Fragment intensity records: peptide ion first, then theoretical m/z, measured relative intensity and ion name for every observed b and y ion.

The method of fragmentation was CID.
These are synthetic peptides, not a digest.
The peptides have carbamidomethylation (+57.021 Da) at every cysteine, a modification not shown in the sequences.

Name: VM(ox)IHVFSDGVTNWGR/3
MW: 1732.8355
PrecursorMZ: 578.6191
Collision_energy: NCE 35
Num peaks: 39
175.119 29 y1
232.140 67 y2
247.111 24 b2
249.131 5 b4++
266.635 34 y4++
317.159 295 y5++
360.195 38 b3
366.693 26 y6++
372.199 12 b6++
395.204 26 y7++
418.220 183 y3
473.229 128 b8++
496.233 67 y9++
497.254 58 b4
501.739 254 b9++
532.263 435 y4
551.273 877 b10++
569.767 419 y10++
596.323 73 b5
601.797 185 b11++
633.310 999 y5
658.819 51 b12++
687.831 19 y12++
732.379 96 y6
743.391 80 b6
744.373 82 y13++
751.858 67 b13++
780.369 73 b14++
789.400 69 y7
817.891 69 y14++
830.423 32 b7
904.427 16 y8
945.450 56 b8
991.459 27 y9
1002.471 234 b9
1101.540 116 b10
1138.528 1 y10
1316.630 6 b12
1374.655 2 y12

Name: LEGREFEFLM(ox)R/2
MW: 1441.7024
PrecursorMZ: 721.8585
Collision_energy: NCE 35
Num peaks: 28
243.134 5 b2
293.153 1 b5++
300.155 20 b3
322.154 6 y2
356.178 2 y5++
366.687 1 b6++
429.713 2 y6++
435.238 11 y3
456.257 34 b4
494.234 1 y7++
504.743 3 b8++
561.285 7 b9++
572.284 22 y8++
582.307 125 y4
585.299 35 b5
600.795 999 y9++
634.803 7 b10++
665.316 15 y10++
711.349 13 y5
732.367 18 b6
858.418 49 y6
861.410 221 b7
987.460 47 y7
1008.479 32 b8
1121.563 64 b9
1143.562 11 y8
1200.583 1 y9
1268.598 54 b10

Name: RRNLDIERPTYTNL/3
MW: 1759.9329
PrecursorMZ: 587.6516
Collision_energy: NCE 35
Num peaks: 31
157.108 2 b2++
214.130 45 b3++
246.145 35 y2
270.672 44 b4++
313.210 13 b2
328.185 999 b5++
347.193 7 y3
384.727 32 b6++
427.252 14 b3
432.732 1 y7++
449.249 90 b7++
497.254 27 y8++
510.256 13 y4
527.299 68 b8++
540.336 10 b4
626.349 6 b10++
655.363 26 b5
707.881 100 b11++
708.356 100 y6
758.405 37 b12++
768.448 4 b6
802.923 4 y13++
815.426 324 b13++
864.457 46 y7
897.490 4 b7
993.500 43 y8
1053.591 2 b8
1106.584 302 y9
1221.611 5 y10
1334.695 4 y11
1448.738 5 y12

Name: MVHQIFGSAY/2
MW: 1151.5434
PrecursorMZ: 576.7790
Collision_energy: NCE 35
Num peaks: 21
182.081 345 y1
231.116 21 b2
253.118 349 y2
340.150 58 y3
368.175 51 b3
397.172 208 y4
407.207 5 b7++
450.723 74 b8++
486.242 999 b9++
496.234 79 b4
511.259 13 y9++
544.240 594 y5
609.318 677 b5
657.324 39 y6
756.386 560 b6
785.383 42 y7
813.408 198 b7
900.440 529 b8
922.442 47 y8
971.477 670 b9
1021.510 9 y9

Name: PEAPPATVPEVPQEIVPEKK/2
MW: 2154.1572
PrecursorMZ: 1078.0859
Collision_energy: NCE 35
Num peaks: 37
395.193 4 b4
404.250 22 y3
492.245 17 b5
501.303 167 y4
563.282 61 b6
600.372 45 y5
648.364 47 y11++
664.330 87 b7
713.456 41 y6
746.424 114 y13++
763.398 270 b8
796.948 3 y14++
832.467 33 y15++
842.498 54 y7
860.451 67 b9
929.520 974 y17++
965.038 233 y18++
970.557 61 y8
989.494 101 b10
1029.560 10 y19++
1067.609 214 y9
1088.562 84 b11
1166.678 29 y10
1185.615 18 b12
1295.721 67 y11
1313.674 15 b13
1392.773 999 y12
1442.716 18 b14
1491.842 171 y13
1555.800 41 b15
1592.889 56 y14
1654.869 172 b16
1751.921 6 b17
1760.979 53 y16
1858.032 13 y17
1880.964 18 b18
1929.069 5 y18

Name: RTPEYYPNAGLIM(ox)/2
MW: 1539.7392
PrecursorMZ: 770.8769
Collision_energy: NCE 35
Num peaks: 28
258.156 20 b2
279.137 137 y2
355.209 14 b3
392.221 22 y3
449.243 67 y4
454.219 3 b7++
484.251 75 b4
511.241 3 b8++
520.280 61 y5
546.759 9 b9++
575.270 84 b10++
631.812 573 b11++
634.323 19 y6
647.315 309 b5
688.354 774 b12++
731.376 879 y7
810.378 999 b6
894.439 298 y8
907.431 21 b7
1021.474 130 b8
1057.502 55 y9
1092.511 187 b9
1149.532 114 b10
1186.545 1 y10
1262.616 532 b11
1283.598 74 y11
1375.700 405 b12
1384.645 1 y12

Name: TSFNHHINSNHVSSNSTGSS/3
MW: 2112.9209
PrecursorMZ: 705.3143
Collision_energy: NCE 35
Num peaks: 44
250.103 13 y3
336.155 1 b3
351.151 31 y4
362.662 1 b6++
419.204 10 b7++
438.183 17 y5
450.198 6 b4
476.225 13 b8++
519.741 1 b9++
538.734 1 y11++
552.226 12 y6
576.763 11 b10++
587.257 8 b5
639.258 24 y7
639.271 24 y13++
645.292 86 b11++
694.826 264 b12++
695.813 56 y14++
724.316 14 b6
726.290 34 y8
738.342 80 b13++
764.343 21 y15++
781.858 22 b14++
825.358 17 y9
832.872 8 y16++
837.400 12 b7
838.880 242 b15++
882.396 355 b16++
889.894 8 y17++
932.920 472 b17++
951.443 5 b8
961.430 999 b18++
962.417 294 y10
963.428 62 y18++
1004.946 211 b19++
1006.944 6 y19++
1038.475 2 b9
1076.460 3 y11
1152.518 4 b10
1163.492 8 y12
1277.535 5 y13
1289.577 1 b11
1388.645 3 b12
1562.709 1 b14

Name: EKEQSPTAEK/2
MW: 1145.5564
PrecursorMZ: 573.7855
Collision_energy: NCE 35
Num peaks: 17
258.145 149 b2
276.155 29 y2
347.193 290 y3
387.187 90 b3
436.211 17 b8++
448.240 57 y4
509.264 564 y9++
515.246 147 b4
545.293 445 y5
632.325 714 y6
699.331 33 b6
760.384 417 y7
800.378 29 b7
871.416 109 b8
889.426 999 y8
1000.458 159 b9
1017.521 36 y9

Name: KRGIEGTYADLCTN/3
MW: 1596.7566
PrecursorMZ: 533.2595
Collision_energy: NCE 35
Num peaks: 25
228.158 14 b4++
234.108 69 y2
285.203 26 b2
321.190 6 b6++
342.225 16 b3
394.139 27 y3
453.246 274 b8++
507.223 71 y4
546.278 189 b10++
584.352 29 b5
602.820 348 b11++
622.250 20 y5
641.373 16 b6
682.835 954 b12++
693.287 27 y6
733.359 999 b13++
742.421 26 b7
856.351 9 y7
905.484 3 b8
957.398 2 y8
976.521 1 b9
1014.420 1 y9
1091.548 1 b10
1143.462 1 y10
1204.632 1 b11